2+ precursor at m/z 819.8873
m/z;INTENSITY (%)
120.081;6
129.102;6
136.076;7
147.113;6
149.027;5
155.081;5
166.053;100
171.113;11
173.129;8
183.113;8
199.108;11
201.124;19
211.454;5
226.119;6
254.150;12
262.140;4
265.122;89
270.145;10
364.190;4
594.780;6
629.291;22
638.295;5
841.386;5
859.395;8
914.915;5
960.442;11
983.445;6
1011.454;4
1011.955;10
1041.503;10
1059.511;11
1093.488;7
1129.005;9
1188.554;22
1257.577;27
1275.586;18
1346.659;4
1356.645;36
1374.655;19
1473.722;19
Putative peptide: VTAFDSTHTVESVVM(ox)
Confidence: secure, 99%
Elemental formula: C70H111N17O26S
Calculated mass: 1637.7607 Da
Explained intensity: 80%
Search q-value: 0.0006
Termini: one end was not made by the enzyme
Residues the ladder does not order: V1-T2, A3-H8
Ions assigned:
mz,ion
166.053,y1
265.122,y2
364.190,y3
201.124,b2
859.395,b8
960.442,b9
1059.511,b10
1188.554,b11
594.780,b11²⁺
1275.586,b12
638.295,b12²⁺
1374.655,b13
1473.722,b14
183.113,b2-H2O
254.150,b3-H2O
841.386,b8-H2O
1041.503,b10-H2O
1257.577,b12-H2O
629.291,b12-H2O²⁺
1356.645,b13-H2O
173.129,a2
1346.659,a13
120.081,immonium F

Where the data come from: The sample is from Cupriavidus necator H16. Sample details: strain: H16 (DSM 428); genome: GCA_000009285.2; material: whole cells; setting: chemostat steady state; medium: minimal medium, ammonium limitation (fructose carbon source); dilution rate: 0.25 per hour. Proteins were subjected to digestion with trypsin. The fragmentation method was HCD, and the measurements were made on Q Exactive HF.